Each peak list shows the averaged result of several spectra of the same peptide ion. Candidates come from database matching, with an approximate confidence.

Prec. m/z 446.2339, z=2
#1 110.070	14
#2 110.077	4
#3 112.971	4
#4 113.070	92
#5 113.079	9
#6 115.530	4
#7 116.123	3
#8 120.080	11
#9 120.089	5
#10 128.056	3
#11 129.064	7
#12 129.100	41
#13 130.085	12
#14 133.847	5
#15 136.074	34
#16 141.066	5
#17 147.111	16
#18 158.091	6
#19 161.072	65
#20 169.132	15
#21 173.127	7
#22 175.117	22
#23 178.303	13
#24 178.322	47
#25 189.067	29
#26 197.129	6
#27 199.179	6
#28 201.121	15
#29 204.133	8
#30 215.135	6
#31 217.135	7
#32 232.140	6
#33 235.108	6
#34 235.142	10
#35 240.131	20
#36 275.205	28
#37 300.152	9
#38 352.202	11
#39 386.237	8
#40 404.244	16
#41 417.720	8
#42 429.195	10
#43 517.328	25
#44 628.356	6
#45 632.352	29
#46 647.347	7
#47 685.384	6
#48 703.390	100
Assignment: GMADIEKK - 0.99
Share of listed intensity explained: 50% | Bonds covered: 7 of 7 | Source protein: Dihydrolipoyllysine-residue succinyltransferase component of 2-oxoglutarate dehydrogenase complex (sucB, P0AFG6) | Position in protein: 291-298 | Taxon: Escherichia coli | Order not fixed by the main ion series: none
Fragment annotation: y6 = 703.390; a2 = 161.072; y1-18 = 129.100; y5 = 632.352; b2 = 189.067; y2 = 275.205; y4 = 517.328; y3 = 404.244; y1 = 147.111; y1-17 = 130.085; y6^2+ = 352.202; int. ADIE = 429.195; int. ADI = 300.152; y3-18 = 386.237; y7^2+ = 417.720; y6-18 = 685.384

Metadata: Organism: Escherichia coli. MS2 fragmentation method: HCD.